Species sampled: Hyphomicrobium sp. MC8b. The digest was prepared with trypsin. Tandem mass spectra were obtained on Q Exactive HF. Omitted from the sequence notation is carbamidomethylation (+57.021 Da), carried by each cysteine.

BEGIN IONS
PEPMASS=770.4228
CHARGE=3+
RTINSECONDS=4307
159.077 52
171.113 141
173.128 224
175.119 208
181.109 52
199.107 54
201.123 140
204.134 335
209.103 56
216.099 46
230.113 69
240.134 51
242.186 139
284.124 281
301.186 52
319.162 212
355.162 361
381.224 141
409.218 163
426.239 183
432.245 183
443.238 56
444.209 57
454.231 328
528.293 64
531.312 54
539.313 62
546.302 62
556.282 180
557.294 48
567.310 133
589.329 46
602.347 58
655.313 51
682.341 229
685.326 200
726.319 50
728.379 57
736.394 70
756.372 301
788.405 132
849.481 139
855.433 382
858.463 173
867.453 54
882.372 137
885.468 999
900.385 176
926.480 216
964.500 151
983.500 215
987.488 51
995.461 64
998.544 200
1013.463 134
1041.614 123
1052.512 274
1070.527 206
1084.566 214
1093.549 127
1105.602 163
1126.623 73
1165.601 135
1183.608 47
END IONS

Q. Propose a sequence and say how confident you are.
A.
#1 SLAHFEAVAGSLKLPGEAVIDGK | 0.99

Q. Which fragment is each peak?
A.
171.113 → AV internal
173.128 → a2
181.109 → AH-CO internal
201.123 → b2
204.134 → y2
209.103 → AH internal
216.099 → AGS internal
242.186 → LK internal
284.124 → PGE internal
319.162 → y3
355.162 → PGEA internal
381.224 → a4
409.218 → b4
432.245 → y4
443.238 → y9 2+
454.231 → PGEAV internal
528.293 → a5
531.312 → y5
556.282 → b5
567.310 → PGEAVI internal
602.347 → y6
685.326 → b6
756.372 → b7
788.405 → y8
855.433 → b8
867.453 → y9-H2O
885.468 → y9
926.480 → b9
983.500 → b10
998.544 → y10
1052.512 → b11-H2O
1070.527 → b11
1165.601 → b12-H2O
1183.608 → b12

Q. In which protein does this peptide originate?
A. Aldehyde dehydrogenase (HYPDE_32908, N0B411, Hyphomicrobium denitrificans), residues 3 to 25.